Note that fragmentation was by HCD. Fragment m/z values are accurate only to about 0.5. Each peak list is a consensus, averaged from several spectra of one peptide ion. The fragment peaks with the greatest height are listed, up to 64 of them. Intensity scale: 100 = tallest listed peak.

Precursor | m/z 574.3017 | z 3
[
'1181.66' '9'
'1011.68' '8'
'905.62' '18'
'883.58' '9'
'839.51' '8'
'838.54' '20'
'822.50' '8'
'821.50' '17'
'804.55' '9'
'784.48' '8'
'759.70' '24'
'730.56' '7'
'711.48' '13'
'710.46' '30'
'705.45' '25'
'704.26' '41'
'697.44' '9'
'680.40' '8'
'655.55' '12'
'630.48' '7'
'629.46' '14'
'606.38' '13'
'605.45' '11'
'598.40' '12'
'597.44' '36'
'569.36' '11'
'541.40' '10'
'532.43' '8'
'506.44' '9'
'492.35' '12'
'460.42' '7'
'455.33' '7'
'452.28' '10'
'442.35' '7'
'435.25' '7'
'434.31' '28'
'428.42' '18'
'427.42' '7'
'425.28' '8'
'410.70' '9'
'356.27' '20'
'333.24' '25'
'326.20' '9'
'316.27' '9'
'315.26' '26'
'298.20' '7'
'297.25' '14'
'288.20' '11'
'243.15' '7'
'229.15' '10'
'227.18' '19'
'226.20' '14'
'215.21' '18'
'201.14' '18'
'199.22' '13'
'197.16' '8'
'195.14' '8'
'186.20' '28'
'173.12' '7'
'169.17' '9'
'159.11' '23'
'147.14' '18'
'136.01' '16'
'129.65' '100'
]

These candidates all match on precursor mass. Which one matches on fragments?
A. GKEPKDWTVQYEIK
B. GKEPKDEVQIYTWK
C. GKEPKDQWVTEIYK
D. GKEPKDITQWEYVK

Answer B: GKEPKDEVQIYTWK. Looking at matched b and y ions, we get 8 for A, 16 for B, 6 for C and 7 for D.

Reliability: secure
Fragment assignments:
m/z 136.01: imm(Y)
m/z 147.14: y1
m/z 159.11: imm(W)
m/z 169.17: b2-NH3
m/z 186.20: b2
m/z 297.25: b3-H2O
m/z 315.26: b3
m/z 333.24: y2
m/z 434.31: y3
m/z 435.25: y3 13C
m/z 442.35: b8²⁺
m/z 460.42: y7-H2O²⁺
m/z 506.44: b9²⁺
m/z 597.44: y4
m/z 598.40: y4 13C
m/z 655.55: y10²⁺ or b6
m/z 704.26: y11²⁺
m/z 710.46: y5
m/z 711.48: y5 13C
m/z 784.48: b7
m/z 821.50: y6-NH3
m/z 822.50: y6-NH3 13C
m/z 838.54: y6
m/z 839.51: y6 13C
m/z 883.58: b8
m/z 1011.68: b9
m/z 1181.66: y9